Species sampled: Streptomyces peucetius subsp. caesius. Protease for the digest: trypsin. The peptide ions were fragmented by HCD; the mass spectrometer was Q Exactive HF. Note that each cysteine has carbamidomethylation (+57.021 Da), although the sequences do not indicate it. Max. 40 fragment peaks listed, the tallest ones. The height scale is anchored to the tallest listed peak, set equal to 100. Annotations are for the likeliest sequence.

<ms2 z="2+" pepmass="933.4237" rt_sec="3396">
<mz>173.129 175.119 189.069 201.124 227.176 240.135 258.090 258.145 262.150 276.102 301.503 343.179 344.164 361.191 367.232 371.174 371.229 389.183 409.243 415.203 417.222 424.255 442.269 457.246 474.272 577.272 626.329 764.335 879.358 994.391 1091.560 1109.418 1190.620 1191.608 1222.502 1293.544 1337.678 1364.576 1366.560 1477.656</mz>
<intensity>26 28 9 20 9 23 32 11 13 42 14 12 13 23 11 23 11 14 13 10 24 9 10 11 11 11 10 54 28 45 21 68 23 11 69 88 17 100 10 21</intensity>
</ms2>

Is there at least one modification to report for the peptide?
None.

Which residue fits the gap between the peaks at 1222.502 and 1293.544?
The gap equals 71.042 and corresponds to alanine (A), which has a residue mass of 71.037.

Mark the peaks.
y1	175.119
y3	417.222
y6	764.335
y7	879.358
y8	994.391
y9	1109.418
y10	1222.502
y11	1293.544
y12	1364.576
y13	1477.656
b2	189.069
b3	276.102
b4	389.183
b3-H2O	258.090
b4-H2O	371.174
b7-H2O	626.329
a4	361.191
internal-SL-CO	173.129
internal-SL	201.124
internal-LL	227.176
internal-GSL-H2O	240.135
internal-GSL	258.145
internal-GSLL	371.229

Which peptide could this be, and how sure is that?
MGSLLAALDDDSMENQR
ID confidence: 99%

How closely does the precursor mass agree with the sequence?
By calculation the m/z is 933.4220, which means an error of +1.8 ppm.